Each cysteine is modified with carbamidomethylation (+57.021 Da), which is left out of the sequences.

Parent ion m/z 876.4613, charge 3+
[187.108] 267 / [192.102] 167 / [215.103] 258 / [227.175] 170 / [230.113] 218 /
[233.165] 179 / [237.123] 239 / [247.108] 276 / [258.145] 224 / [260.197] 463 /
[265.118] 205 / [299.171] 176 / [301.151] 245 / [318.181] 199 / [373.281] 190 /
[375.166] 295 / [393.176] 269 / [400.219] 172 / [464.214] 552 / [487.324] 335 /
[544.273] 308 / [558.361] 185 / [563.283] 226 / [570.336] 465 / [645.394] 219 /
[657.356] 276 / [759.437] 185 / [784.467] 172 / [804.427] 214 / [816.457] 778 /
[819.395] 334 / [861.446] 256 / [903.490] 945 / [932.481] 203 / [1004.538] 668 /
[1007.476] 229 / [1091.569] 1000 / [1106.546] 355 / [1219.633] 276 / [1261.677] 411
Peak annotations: 1091.569 y11, 903.490 y9, 816.457 y8, 1004.538 y10, 464.214 b4, 260.197 y2, 1261.677 y13, 1106.546 b11, 487.324 y4, 375.166 b3-18, 247.108 b2-18, 1219.633 b12, 393.176 b3, 187.108 int. DV-28, 215.103 int. DV, 301.151 int. TQA, 237.123 a2, 1007.476 b10, 563.283 b5, 258.145 int. GLS, 645.394 y6, 230.113 int. TQ, 265.118 b2, 318.181 int. LFG, 373.281 y3, 558.361 y5, 759.437 y7, 299.171 int. QAV, 400.219 y8-17^2, 227.175 int. IL
Sequence: YTQAVGSKGDVLFGLSTSGNSANILK
Certainty: 0.99
Elemental formula: C115H187N31O39
Calculated mass: 2626.3602 Da
Cleavages seen: 18 of 25
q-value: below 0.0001
Neutral mass: 2626.362 Da

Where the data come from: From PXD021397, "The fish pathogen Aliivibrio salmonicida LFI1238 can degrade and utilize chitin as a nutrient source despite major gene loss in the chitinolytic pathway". In terms of species, the sample is from Aliivibrio salmonicida LFI1238. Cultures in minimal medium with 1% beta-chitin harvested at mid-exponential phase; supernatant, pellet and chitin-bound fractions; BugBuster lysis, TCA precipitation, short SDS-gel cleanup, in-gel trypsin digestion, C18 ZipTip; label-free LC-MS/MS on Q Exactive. Experimental condition: strain: LFI1238; medium: minimal medium with 1% beta-chitin as sole carbon source; time: mid-exponential phase. The proteins were cleaved with trypsin. Data were collected with HCD fragmentation on Q Exactive.